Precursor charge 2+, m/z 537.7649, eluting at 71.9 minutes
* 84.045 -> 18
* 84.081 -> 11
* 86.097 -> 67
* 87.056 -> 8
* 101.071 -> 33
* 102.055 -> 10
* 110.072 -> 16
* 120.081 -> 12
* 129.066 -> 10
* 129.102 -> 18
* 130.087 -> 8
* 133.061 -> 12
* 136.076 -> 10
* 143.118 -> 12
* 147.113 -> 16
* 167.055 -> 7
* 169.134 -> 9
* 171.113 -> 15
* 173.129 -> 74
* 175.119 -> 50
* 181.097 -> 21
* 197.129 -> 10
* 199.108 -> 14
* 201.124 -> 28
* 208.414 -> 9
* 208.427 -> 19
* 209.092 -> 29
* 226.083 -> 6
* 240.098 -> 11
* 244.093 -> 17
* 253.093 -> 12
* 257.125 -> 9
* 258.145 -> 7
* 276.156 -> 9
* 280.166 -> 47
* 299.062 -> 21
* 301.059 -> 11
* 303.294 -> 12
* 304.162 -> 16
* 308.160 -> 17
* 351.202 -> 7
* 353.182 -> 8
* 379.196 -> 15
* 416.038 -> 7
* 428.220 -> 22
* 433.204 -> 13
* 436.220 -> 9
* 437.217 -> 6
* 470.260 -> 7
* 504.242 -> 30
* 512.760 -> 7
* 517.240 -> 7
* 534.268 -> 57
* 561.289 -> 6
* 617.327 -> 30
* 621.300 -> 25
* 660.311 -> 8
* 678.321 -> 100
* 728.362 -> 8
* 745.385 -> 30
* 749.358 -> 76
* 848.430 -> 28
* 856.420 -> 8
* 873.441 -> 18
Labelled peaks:
y1+ +R: 175.119
y3+ +FD: 437.217
y4+ +P: 534.268
y5+ +S: 621.300
y6+ +G: 678.321
y7+ +A: 749.358
y8+ +V: 848.430
y4-NH3+: 517.240
y6-H2O+: 660.311
b2-H2O+: 209.092
b3-H2O+: 308.160
b4-H2O+: 379.196
b5-H2O+: 436.220
a1+: 102.055
a2+: 199.108
imm(E-H2O): 84.045
imm(F): 120.081
Candidate: EPVAGSPFDR [confident, 99%]
Calculated monoisotopic mass: 1073.5142 Da; Precursor error: +1.0 ppm; Intensity explained: 38%; Bond coverage: 7 of 9; Species: Mus musculus; Neutral mass: 1073.515 Da; Order taken from the database: E1-P2, F8-D9
Likely also present: SLQQLAEER/2 at m/z 537.28, with b2+ 201.124, y2+ 304.162, y3+ 433.204, y4+ 504.242, y5+ 617.327, y6+ 745.385, y7+ 873.441

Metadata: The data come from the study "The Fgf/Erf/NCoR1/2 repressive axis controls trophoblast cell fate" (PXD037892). This sample is of Mus musculus origin. Recorded for this sample: strain: TSGFP trophoblast stem cell line; material: trophoblast stem cells; genotype: Tbl1x-3xFlag overexpression; treatment: PD0325901; dose: 3 µM; extract: anti-FLAG co-immunoprecipitation of nuclear extract, on-bead digest; method: Q Exactive HF. The proteins were cleaved with trypsin. Fragmentation = HCD.